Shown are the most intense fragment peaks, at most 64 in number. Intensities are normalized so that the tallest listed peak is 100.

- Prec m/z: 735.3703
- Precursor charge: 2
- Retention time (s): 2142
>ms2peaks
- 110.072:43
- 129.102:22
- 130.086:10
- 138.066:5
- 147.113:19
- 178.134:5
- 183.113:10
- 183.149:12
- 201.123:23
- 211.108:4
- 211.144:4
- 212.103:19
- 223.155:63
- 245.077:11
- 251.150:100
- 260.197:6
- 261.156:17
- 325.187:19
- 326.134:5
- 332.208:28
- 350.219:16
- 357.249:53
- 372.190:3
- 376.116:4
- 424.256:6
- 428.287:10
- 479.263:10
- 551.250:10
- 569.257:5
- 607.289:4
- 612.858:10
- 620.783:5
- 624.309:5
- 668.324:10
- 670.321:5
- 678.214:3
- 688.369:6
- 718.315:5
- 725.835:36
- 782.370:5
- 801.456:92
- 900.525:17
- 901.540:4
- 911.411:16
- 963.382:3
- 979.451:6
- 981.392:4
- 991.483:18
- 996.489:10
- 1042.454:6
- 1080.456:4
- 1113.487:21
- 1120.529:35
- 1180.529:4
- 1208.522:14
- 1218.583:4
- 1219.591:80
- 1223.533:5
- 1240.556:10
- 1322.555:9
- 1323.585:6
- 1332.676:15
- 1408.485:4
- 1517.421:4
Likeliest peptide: HLVESTN(deam)EMAPLK, very strong
Modifications: deamidation on N7
Theoretical neutral mass: 1468.7232 Da
Precursor mass error: +1.9 ppm
Share of listed intensity explained: 60%
Observed mass: 1468.726 Da
Order taken from the database: S5-N7
Peaks accounted for:
imm H: 110.072
y_1-H2O+: 129.102
y_1-NH3+: 130.086
y_1+: 147.113
int PL-CO: 183.149
int PL: 211.144
a_2+: 223.155
int N(deam)E: 245.077
b_2+: 251.150
y_2+: 260.197
b_3-H2O+: 332.208
b_3+: 350.219
y_3+: 357.249
int N(deam)EM: 376.116
y_4+: 428.287
b_4+: 479.263
y_6+: 688.369
b_7+: 782.370
b_8+: 911.411
y_9+: 991.483
b_9+: 1042.454
b_10+: 1113.487
y_10+: 1120.529
y_11+: 1219.591
y_12+: 1332.676

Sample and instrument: This sample is of Homo sapiens origin. Digest: trypsin. The technique used to fragment the peptides was HCD.